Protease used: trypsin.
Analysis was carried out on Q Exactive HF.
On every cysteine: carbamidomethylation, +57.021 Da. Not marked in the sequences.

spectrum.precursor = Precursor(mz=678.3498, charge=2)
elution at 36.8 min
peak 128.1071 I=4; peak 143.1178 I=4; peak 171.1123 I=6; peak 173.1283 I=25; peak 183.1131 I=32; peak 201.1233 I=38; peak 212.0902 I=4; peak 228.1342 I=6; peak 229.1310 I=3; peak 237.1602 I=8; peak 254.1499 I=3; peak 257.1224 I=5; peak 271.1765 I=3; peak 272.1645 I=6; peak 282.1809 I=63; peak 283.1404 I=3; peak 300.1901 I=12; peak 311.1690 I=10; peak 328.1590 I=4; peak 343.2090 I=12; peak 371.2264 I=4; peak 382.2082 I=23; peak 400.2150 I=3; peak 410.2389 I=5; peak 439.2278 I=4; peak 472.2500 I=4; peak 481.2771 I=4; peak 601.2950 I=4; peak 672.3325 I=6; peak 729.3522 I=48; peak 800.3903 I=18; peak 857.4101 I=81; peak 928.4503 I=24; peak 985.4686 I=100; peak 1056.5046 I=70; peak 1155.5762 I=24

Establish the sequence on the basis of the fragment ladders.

In neutral form, the 2+ precursor at m/z 678.3498 has a mass of 1354.685 Da.

Reading from the C-terminal end, the y series starts at water plus a proton (19.018):
y 343.2090: +324.1912 = an open gap
y 472.2500: +129.0410 = E
y 601.2950: +129.0450 = E
y 672.3325: +71.0375 = A
y 729.3522: +57.0197 = G
y 800.3903: +71.0381 = A
y 857.4101: +57.0198 = G
y 928.4503: +71.0402 = A
y 985.4686: +57.0183 = G
y 1056.5046: +71.0360 = A
y 1155.5762: +99.0716 = V
Last y ion to whole peptide (MH+): 200.12 = a gap that may be L/I + S, or T + V (this step gives no order)

Reading the b ions from the N-terminus, with a proton (1.007) as the start:
b2 201.1233: +200.1160 = a gap that may be L/I + S, or T + V (this step gives no order)
b3 300.1901: +99.0668 = V
b4 371.2264: +71.0363 = A

Partial sequence: [gap 200.1160]VAGAGAGAEE[gap 324.1912].

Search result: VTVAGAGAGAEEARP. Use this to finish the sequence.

- VT: calculated 200.116, observed 200.1160
- ARP: calculated 324.191, observed 324.1912
Peptide mass: 1354.684 Da (calculated).

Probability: 99%
Peak assignments:
int. VA-CO 143.1178
int. VA 171.1123
a2 173.1283
b2-H2O 183.1131
b2 201.1233
int. VAG 228.1342
int. AGAG 257.1224
b3-H2O 282.1809
b3 300.1901
y3 343.2090
b4 371.2264
b5-H2O 410.2389
y4 472.2500
b6-H2O 481.2771
y5 601.2950
y6 672.3325
y7 729.3522
y8 800.3903
y9 857.4101
y10 928.4503
y11 985.4686
y12 1056.5046
y13 1155.5762